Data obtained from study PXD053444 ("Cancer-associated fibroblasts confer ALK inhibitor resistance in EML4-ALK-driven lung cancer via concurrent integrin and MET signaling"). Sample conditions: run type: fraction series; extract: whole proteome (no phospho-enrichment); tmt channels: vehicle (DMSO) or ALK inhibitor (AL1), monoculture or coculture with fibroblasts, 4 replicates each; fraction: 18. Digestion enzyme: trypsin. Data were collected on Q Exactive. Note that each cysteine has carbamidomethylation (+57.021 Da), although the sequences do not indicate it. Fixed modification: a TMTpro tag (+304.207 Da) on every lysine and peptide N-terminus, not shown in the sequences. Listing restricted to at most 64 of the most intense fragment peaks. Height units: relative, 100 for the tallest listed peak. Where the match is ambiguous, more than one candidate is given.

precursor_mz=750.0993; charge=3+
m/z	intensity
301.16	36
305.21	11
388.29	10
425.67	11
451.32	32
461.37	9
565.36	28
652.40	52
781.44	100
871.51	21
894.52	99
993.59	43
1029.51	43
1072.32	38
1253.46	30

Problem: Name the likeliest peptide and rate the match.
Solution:
#1 YLAEIVLIDDFSNK (99%)

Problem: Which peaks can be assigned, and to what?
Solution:
tag ion 305.21
y_1 451.32
y_2 565.36
b_3 652.40
b_4 781.44
b_5 894.52
b_6 993.59
y_6 1029.51